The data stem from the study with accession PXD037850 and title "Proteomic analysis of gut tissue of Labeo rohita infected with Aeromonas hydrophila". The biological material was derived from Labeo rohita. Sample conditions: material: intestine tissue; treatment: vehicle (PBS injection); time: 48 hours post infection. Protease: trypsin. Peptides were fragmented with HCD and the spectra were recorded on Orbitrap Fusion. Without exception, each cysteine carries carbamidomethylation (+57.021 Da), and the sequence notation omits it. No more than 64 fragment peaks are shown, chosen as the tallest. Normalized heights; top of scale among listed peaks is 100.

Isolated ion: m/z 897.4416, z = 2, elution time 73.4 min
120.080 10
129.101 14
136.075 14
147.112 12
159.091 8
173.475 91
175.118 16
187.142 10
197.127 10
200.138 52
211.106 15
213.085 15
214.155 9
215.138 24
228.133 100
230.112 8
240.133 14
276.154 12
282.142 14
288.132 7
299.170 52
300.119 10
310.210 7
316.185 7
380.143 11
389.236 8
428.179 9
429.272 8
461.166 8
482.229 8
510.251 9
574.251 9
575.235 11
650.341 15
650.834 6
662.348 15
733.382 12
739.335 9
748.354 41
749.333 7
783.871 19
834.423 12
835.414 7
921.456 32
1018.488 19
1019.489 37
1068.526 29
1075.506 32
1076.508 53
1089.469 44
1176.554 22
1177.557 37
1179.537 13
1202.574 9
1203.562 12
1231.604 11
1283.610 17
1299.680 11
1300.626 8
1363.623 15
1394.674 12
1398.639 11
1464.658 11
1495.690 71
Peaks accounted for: 147.112 is y1+ | 276.154 is y2+ | 389.236 is y3+ | 662.348 is y5+ | 733.382 is y6+ | 834.423 is y7+ | 921.456 is y8+ | 1068.526 is y9+ | 1283.610 is y11+ | 1398.639 is y12+ | 1495.690 is y13+ | 748.354 is y13++ | 783.871 is y14++ | 228.133 is b2+ | 299.170 is b3+ | 129.101 is y1-H2O+ | 739.335 is y13-H2O++ | 211.106 is b2-NH3+ | 282.142 is b3-NH3+ | 200.138 is a2+ | 213.085 is int. PD | 300.119 is int. PDS | 120.080 is imm F | 159.091 is imm W
Candidates:
#1 NLAPDSQFSTASWIEK, 0.99
Chemical formula: C80H120N20O27; Error: +3.0 ppm; Explained intensity: 47%; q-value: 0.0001; Precursor neutral mass: 1792.869 Da